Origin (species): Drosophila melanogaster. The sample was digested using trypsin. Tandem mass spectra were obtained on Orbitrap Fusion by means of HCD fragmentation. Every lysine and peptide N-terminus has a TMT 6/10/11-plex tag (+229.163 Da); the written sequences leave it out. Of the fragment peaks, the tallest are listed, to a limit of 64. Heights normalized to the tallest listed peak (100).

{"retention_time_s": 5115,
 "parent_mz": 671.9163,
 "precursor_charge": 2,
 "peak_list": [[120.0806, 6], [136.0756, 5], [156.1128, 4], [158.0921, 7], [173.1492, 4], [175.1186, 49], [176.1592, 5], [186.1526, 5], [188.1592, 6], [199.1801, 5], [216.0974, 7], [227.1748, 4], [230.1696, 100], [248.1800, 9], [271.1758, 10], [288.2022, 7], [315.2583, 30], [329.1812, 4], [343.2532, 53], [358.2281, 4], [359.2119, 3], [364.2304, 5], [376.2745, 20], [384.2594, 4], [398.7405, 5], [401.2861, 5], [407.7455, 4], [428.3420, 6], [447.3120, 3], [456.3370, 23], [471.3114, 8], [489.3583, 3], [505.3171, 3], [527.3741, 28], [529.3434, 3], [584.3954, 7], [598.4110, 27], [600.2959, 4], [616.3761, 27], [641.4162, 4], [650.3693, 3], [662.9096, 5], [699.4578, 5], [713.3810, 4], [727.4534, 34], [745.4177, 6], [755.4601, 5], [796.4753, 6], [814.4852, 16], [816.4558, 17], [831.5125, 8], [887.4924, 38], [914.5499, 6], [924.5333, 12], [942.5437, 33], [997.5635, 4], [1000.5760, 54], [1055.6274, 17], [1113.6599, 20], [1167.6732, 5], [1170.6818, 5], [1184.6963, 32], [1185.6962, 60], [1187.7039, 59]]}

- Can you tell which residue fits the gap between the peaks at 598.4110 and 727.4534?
  The distance between the peaks is 129.0424, which fits the residue mass of glutamate (E), 129.0426.

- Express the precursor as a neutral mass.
  1341.818 Da, i.e. (m/z − 1.00728) × 2.

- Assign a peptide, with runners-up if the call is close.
  LLAAESQLIR [firm]

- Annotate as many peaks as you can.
  175.1186 y1 | 288.2022 y2 | 401.2861 y3 | 529.3434 y4 | 616.3761 y5 | 745.4177 y6 | 816.4558 y7 | 887.4924 y8 | 1000.5760 y9 | 343.2532 b1 | 456.3370 b2 | 527.3741 b3 | 598.4110 b4 | 727.4534 b5 | 814.4852 b6 | 942.5437 b7 | 1055.6274 b8 | 158.0921 y1-NH3 | 271.1758 y2-NH3 | 384.2594 y3-NH3 | 796.4753 b6-H2O | 924.5333 b7-H2O | 315.2583 a1 | 428.3420 a2 | 699.4578 a5 | 914.5499 a7 | 662.9096 precursor-H2O++ | 199.1801 internal LI-CO | 216.0974 internal SQ | 227.1748 internal LI | 329.1812 internal SQL | 230.1696 cleaved tag